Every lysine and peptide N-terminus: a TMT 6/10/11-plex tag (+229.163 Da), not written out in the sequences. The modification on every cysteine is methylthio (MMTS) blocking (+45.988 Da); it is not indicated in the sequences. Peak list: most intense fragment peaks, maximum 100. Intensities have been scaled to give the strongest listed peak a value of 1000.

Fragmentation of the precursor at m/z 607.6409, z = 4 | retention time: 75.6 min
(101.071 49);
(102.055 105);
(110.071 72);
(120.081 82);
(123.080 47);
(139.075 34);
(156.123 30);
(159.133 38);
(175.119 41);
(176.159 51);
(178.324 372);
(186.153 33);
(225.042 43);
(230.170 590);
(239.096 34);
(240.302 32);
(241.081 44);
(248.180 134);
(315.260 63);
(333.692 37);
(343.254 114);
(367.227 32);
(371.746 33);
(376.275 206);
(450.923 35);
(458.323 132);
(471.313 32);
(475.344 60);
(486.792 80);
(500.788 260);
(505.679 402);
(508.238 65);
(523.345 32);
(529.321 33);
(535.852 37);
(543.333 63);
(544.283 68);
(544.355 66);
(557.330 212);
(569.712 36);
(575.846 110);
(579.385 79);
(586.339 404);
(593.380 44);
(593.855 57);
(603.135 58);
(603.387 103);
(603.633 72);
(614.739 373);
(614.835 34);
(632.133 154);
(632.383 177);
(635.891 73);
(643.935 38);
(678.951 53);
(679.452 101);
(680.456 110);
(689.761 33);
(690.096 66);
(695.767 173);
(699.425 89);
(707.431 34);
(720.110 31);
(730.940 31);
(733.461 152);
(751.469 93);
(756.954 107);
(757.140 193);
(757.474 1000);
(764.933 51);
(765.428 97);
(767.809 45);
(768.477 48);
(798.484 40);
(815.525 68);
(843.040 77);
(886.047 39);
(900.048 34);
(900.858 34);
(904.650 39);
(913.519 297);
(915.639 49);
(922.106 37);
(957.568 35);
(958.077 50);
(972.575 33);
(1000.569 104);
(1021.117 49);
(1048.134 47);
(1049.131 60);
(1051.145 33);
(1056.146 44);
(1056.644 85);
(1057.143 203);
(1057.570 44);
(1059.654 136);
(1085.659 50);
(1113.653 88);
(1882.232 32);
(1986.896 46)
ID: LQDLVDKLQ(-nh3)TKVK
Confidence: 70%
Assigned peaks: 101.071 Q immonium, 230.170 whole tag, 315.260 a1, 343.254 b1, 376.275 y1, 471.313 b2, 475.344 y2, 505.679 y7^3, 579.385 y6^2, 586.339 b3, 603.135 p-H2O^4, 603.387 p-NH3^4, 603.633 p-NH3^4 isotope, 614.739 y10^3, 635.891 b7^2, 695.767 y12^3, 699.425 b4, 798.484 b5, 815.525 y8^2, 913.519 b6, 915.639 y4-H2O

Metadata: Sample from Mus musculus. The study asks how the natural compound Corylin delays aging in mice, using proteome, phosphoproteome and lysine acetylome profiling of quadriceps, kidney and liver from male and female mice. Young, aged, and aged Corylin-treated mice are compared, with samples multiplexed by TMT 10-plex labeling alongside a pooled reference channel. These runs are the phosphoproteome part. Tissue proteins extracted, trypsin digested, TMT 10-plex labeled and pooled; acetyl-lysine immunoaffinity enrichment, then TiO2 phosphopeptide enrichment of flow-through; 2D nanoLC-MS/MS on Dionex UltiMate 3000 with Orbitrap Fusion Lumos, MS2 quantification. Digestion protease: trypsin. Acquired on Orbitrap Fusion Lumos.